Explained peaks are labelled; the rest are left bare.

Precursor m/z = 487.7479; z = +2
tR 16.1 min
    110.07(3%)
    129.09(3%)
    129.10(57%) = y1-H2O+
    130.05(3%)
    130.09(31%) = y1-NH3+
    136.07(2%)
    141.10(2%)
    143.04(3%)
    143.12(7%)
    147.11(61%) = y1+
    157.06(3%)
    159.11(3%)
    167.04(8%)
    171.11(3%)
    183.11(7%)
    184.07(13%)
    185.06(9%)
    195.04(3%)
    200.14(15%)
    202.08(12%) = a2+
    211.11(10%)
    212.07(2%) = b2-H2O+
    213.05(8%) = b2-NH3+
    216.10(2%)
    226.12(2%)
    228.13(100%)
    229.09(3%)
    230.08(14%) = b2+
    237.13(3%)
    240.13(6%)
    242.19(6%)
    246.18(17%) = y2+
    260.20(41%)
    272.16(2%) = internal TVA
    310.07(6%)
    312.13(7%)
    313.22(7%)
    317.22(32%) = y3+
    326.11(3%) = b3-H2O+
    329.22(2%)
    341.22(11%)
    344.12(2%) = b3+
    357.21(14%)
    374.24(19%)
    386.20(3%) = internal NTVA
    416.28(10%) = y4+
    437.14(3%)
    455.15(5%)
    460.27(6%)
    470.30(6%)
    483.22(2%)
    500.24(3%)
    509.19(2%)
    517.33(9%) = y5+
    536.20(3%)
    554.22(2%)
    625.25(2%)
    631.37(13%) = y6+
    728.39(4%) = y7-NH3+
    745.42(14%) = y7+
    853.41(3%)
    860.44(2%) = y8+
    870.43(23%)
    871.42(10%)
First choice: NDNNTVAVK - 99%
Monoisotopic mass: 973.4829 Da | Explained intensity: 43% | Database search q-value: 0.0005 | Protein: Large ribosomal subunit protein uL6 (rplF, P46898) | Location: 20-28 | Protein's organism: Bacillus subtilis | Specificity: one end was not made by the enzyme | Residues the ladder does not order: none

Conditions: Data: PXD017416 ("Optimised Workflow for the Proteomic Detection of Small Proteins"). Organism: Bacillus subtilis subsp. subtilis str. 168. Sample conditions: strain: 168 trp+; material: cells (intracellular proteins); extract: Lys-C digest; method: Q Exactive, HCD. Fragmentation used: HCD.